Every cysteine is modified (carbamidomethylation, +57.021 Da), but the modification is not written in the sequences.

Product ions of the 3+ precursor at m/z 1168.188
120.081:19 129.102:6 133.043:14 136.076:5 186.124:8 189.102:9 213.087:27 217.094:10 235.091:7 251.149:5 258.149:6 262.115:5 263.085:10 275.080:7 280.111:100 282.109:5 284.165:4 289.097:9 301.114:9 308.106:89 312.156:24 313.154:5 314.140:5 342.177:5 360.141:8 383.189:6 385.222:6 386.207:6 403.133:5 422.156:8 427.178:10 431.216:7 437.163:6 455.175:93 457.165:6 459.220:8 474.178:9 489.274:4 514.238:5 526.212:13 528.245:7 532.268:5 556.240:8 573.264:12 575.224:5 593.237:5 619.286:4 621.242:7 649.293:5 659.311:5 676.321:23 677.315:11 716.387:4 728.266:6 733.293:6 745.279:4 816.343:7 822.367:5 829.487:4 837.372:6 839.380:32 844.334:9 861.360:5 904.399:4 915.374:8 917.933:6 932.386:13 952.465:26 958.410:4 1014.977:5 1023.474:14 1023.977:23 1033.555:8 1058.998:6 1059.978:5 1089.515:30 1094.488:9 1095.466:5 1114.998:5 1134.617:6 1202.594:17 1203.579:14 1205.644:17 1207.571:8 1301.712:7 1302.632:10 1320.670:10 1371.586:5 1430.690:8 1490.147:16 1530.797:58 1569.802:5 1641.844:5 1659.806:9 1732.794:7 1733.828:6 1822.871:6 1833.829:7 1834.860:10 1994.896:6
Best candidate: CFFAPDVFNCQAPDTGNMEVLHLYGSEQQK
Probability correct: 0.90
Formula: C153H224N40O49S3; Bonds covered: 15 of 29; Species: Mus musculus; Measured neutral mass: 3501.542 Da
Peak identities: 280.111 -> a2+; 455.175 -> b3+; 308.106 -> b2+; 839.380 -> y7+; 1089.515 -> y9+; 213.087 -> int(PD); 952.465 -> y8+; 312.156 -> int(PDV); 1023.977 -> y18++ isotope; 676.321 -> y6+; 120.081 -> imm. F; 1202.594 -> y10+; 1023.474 -> y18++; 133.043 -> a1+; 526.212 -> b4+; 573.264 -> int(PDVFN); 427.178 -> a3+; 1430.690 -> y12+; 459.220 -> int(PDVF); 275.080 -> int(NC); 1732.794 -> y15+; 1833.829 -> y16+; 386.207 -> y3-NH3+; 1058.998 -> y19++; 258.149 -> y2-NH3+; 129.102 -> y1-H2O+; 733.293 -> int(PDVFNC); 837.372 -> b7+; 437.163 -> b3-H2O+; 383.189 -> int(APDV); 659.311 -> y6-NH3+; 136.076 -> imm. Y; 532.268 -> y4+; 1014.977 -> y18-NH3++; 251.149 -> int(LH); 262.115 -> int(FN); 822.367 -> y7-NH3+

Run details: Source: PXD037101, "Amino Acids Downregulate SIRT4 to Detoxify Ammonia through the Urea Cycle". Source species: Mus musculus. Sample conditions: material: liver; extract: carbamyl-lysine peptide immunoenrichment. For digestion, trypsin was used. Instrument and fragmentation method: Orbitrap Fusion Lumos, HCD.